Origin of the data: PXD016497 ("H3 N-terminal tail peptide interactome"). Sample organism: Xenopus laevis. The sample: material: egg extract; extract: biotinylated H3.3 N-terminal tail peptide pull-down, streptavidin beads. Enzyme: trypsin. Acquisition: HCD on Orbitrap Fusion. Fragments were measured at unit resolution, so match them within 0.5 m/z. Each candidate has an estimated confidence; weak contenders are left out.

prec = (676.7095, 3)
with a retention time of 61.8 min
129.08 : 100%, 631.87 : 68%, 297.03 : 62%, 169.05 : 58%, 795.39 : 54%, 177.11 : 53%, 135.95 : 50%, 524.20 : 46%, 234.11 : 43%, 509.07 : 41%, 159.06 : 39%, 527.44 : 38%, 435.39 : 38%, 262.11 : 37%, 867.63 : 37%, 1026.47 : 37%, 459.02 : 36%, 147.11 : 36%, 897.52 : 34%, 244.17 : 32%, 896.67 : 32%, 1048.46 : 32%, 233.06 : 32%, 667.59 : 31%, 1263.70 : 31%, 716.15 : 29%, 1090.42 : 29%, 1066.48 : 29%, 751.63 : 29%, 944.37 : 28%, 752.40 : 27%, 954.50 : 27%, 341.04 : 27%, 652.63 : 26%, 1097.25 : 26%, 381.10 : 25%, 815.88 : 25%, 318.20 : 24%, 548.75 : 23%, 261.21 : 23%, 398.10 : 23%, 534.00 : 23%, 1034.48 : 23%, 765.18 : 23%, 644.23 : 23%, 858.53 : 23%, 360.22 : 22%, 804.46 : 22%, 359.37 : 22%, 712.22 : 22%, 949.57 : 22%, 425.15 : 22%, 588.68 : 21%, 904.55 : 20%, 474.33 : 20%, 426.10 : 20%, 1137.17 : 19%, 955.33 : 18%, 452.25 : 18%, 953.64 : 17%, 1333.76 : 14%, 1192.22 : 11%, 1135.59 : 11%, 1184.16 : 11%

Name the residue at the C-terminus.
It is lysine (K).

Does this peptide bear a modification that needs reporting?
Yes. Modification list: cyclisation to pyroglutamate on the N-terminus.

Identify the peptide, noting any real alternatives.
[-17.0265]-QGQETAPAPVLSAPVLNKPK
Conf.: secure
Lower-ranked matches: none found

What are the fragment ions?
129.08 y1-H2O, 631.87 y12^2+, 297.03 b3, 169.05 b2, 795.39 y7, 147.11 y1, 244.17 y2, 667.59 y13^2+, 716.15 y14^2+, 751.63 y15^2+, 534.00 y10^2+, 953.64 y9, 1333.76 y13

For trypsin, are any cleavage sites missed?
The peptide contains none.

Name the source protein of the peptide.
Microtubule-associated protein RP/EB family member 1 (mapre1.L, Q8UW78), residues 131 to 150; number of other genes with the same peptide: 4.

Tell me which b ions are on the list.
b2 and b3.